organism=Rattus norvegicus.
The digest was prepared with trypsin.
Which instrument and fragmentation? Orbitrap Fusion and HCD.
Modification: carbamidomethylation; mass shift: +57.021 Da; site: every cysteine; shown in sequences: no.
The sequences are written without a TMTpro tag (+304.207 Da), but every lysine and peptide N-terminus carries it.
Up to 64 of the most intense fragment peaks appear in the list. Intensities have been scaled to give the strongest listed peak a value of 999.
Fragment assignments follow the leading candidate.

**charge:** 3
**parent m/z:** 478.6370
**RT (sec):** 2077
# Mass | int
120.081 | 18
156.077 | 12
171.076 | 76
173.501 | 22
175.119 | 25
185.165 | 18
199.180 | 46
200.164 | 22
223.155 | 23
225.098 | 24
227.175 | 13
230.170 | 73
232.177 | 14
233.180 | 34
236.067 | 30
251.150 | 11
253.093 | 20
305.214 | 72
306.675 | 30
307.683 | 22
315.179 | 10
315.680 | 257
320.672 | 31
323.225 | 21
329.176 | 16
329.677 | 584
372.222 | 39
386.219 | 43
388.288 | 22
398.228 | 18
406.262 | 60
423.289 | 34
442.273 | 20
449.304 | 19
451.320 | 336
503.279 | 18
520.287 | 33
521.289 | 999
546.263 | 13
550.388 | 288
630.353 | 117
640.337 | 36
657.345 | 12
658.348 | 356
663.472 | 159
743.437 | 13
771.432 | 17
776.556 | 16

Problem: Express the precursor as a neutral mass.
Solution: The neutral mass is 1432.889 Da, from (m/z − 1.00728) × 3.

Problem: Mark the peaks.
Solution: y1+ (451.320) | y2+ (550.388) | y3+ (663.472) | y4+ (776.556) | b1+ (406.262) | b2+ (521.289) | b3+ (658.348) | b3++ (329.677) | b4+ (771.432) | b4++ (386.219) | b2-H2O+ (503.279) | b3-H2O+ (640.337) | b3-H2O++ (320.672) | a3+ (630.353) | a4+ (743.437) | int II-CO (199.180) | int HI-CO (223.155) | int DH-CO (225.098) | int II (227.175) | int HI (251.150) | int DH (253.093) | whole tag (305.214)

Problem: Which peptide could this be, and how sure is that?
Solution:
1. TDHIIVK [98%]

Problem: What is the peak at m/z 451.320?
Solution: The peak at m/z 451.320 is assigned to y1+, which represents the last residue (K), charge 1+.

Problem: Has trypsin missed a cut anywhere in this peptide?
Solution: None present.

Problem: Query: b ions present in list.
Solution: b1, b2, b3 and b4.